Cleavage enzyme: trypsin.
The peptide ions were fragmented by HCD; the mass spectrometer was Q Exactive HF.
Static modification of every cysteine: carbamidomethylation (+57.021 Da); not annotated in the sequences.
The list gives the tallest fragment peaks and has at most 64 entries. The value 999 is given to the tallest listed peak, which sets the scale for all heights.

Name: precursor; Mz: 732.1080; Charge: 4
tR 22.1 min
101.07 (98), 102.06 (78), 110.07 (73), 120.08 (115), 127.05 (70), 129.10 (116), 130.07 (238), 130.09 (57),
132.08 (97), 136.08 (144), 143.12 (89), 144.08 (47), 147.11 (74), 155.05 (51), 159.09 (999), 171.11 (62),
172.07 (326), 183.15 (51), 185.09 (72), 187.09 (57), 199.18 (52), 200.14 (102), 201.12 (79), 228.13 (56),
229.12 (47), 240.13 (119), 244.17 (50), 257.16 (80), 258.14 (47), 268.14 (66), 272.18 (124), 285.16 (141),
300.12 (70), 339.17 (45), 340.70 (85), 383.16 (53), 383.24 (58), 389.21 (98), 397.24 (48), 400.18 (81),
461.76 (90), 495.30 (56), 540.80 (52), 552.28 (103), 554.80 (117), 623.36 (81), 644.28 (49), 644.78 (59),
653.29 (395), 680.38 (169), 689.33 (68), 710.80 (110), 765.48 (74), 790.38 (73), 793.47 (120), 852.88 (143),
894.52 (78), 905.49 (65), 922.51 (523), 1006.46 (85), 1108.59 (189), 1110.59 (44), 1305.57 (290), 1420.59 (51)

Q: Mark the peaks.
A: 147.11 = y1 +K, 389.21 = y3 +NQ, 552.28 = y4 +Y, 689.33 = y5 +H, 790.38 = y6 +T, 1006.46 = y8 +SE, 1305.57 = y11 +PSD, 653.29 = y11 2+, 1420.59 = y12 +D, 710.80 = y12 2+, 852.88 = y15 2+ +GNI, 495.30 = b4, 623.36 = b5 +Q, 680.38 = b6 +G, 340.70 = b6 2+, 793.47 = b7 +L, 397.24 = b7 2+, 922.51 = b8 +E, 461.76 = b8 2+, 1108.59 = b9 +W, 554.80 = b9 2+, 129.10 = y1-H2O, 130.09 = y1-NH3, 257.16 = y2-H2O, 258.14 = y2-NH3, 644.28 = y11-H2O 2+, 644.78 = y11-NH3 2+, 268.14 = b2-NH3, 905.49 = b8-NH3, 101.07 = a1, 765.48 = a7, 894.52 = a8, 143.12 = int. GL-CO, 171.11 = int. GL, 172.07 = int. GN, 185.09 = int. PS, 200.14 = int. NI-CO, 201.12 = int. ID-CO, 228.13 = int. NI, 229.12 = int. ID, 285.16 = int. IGN, 300.12 = int. DPS, 400.18 = int. GNID, 102.06 = E immonium, 110.07 = H immonium, 136.08 = Y immonium, 159.09 = W immonium

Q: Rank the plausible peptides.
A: QRPIQGLEWIGNIDPSDSETHYNQK
Certainty: very high

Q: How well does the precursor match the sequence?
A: A theoretical m/z of 732.1086 puts the error at -0.8 ppm.

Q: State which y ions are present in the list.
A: y1, y3, y4, y5, y6, y8, y11, y12 and y15.